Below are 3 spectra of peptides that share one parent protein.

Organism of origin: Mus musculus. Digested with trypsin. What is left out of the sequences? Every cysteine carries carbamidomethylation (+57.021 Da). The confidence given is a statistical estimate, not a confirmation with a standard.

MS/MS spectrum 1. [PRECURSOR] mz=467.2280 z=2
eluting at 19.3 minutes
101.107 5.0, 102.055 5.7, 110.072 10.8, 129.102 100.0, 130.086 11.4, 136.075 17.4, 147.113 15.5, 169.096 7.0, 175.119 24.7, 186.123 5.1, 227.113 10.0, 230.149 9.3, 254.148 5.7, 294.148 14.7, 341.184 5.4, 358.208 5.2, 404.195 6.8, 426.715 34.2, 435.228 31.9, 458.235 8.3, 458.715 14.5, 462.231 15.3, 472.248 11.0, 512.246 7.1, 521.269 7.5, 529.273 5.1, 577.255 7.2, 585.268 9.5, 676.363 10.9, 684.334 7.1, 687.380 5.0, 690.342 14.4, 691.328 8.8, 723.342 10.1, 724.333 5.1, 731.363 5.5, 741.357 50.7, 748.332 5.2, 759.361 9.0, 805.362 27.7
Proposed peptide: KGYYQM[+15.9949]K - 99%
Interpreted peaks:
y1: 147.113
y2: 294.148
y4: 585.268
y5: 748.332
y6: 805.362
b2: 186.123
b4: 512.246
y1-H2O: 129.102
y1-NH3: 130.086
y2-CH4SO: 230.149
y3-CH4SO: 358.208
y3-H2O: 404.195
y4-CH4SO: 521.269
y5-CH4SO: 684.334
y6-CH4SO: 741.357
b2-NH3: 169.096
b6-CH4SO: 723.342
a1: 101.107
parent-CH4SO^2: 435.228
parent-NH3^2: 458.715
immonium Y: 136.075

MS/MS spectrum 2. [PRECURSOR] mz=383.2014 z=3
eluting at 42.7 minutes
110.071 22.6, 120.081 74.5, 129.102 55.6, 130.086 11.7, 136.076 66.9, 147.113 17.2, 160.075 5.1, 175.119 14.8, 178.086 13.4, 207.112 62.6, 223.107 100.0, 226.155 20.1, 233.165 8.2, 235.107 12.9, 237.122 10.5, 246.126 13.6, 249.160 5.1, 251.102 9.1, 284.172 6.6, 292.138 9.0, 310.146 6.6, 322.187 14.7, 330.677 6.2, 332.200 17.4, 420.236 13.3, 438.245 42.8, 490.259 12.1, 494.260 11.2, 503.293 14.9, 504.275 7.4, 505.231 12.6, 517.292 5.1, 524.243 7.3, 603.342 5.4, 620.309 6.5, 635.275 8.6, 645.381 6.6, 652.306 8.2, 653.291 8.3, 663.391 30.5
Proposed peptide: SYSFPKPGHK - 99%
Interpreted peaks:
y1: 147.113
y2: 284.172
y4: 438.245
y6: 663.391
y6^2: 332.200
b2: 251.102
y1-H2O: 129.102
y1-NH3: 130.086
y4-H2O: 420.236
a2: 223.107
SF-CO internal: 207.112
PK internal: 226.155
SF internal: 235.107
PGH internal: 292.138
immonium H: 110.071
immonium F: 120.081
immonium Y: 136.076

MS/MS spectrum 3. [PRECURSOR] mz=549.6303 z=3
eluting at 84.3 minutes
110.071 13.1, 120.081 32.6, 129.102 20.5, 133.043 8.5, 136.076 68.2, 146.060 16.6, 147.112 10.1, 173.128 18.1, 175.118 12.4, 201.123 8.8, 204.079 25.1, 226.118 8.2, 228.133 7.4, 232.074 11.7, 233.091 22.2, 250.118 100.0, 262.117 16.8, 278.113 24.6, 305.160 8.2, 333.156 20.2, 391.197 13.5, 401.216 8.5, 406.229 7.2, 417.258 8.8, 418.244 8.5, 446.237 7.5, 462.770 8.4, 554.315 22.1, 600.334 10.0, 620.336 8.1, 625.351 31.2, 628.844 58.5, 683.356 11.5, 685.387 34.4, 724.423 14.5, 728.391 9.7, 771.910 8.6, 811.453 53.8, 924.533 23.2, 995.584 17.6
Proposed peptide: NYLGGFALSVAHNRK - 99%
Interpreted peaks:
y1: 147.112
y3: 417.258
y4: 554.315
y5: 625.351
y6: 724.423
y7: 811.453
y7^2: 406.229
y8: 924.533
y8^2: 462.770
y11^2: 600.334
y12^2: 628.844
y13^2: 685.387
b2: 278.113
b3: 391.197
y1-H2O: 129.102
y12-NH3^2: 620.336
a2: 250.118
LS-CO internal: 173.128
LS internal: 201.123
LGG internal: 228.133
GGF internal: 262.117
GGFA internal: 333.156
immonium H: 110.071
immonium F: 120.081
immonium Y: 136.076

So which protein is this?
Tyrosine-protein kinase SYK (Syk, P48025).

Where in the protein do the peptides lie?
NYLGGFALSVAHNRK (45-59), SYSFPKPGHK (289-298), KGYYQMK (381-387).

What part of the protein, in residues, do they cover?
32 of 629 residues covered (5%).